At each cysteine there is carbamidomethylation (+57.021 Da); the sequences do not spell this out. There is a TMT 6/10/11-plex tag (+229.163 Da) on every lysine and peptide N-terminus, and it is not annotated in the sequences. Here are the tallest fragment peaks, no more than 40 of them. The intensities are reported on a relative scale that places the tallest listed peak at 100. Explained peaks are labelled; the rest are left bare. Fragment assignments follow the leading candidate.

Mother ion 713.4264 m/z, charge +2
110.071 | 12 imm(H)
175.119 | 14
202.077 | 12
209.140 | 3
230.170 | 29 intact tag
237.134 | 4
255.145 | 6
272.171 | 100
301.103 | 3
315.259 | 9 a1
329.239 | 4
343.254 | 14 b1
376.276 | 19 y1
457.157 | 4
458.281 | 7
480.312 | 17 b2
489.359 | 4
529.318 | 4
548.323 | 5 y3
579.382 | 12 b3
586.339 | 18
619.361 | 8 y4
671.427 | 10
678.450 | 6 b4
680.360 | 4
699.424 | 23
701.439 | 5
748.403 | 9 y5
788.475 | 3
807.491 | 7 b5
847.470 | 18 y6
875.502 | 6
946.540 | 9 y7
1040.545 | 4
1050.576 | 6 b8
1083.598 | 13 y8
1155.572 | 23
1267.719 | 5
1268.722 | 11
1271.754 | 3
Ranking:
- IHVVEAGDK	0.99
Molecular formula: C58[13C]8H110N14[15N]2O18
Monoisotopic mass: 1424.8393 Da
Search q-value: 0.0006
Protein match: Uncharacterized protein (EU348_05815, A0A411DK34)
Residues: 383-391
Precursor neutral mass: 1424.838 Da
Order not shown by the fragments: G7-D8

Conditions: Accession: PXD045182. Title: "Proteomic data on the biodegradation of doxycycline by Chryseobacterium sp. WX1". Species: Chryseobacterium sp. P567. Sample conditions: strain: WX1; material: cells; time: 24 h; medium: doxycycline degradation medium. Proteins were digested with trypsin. Peptides were fragmented with HCD and the spectra were recorded on Orbitrap Exploris 480.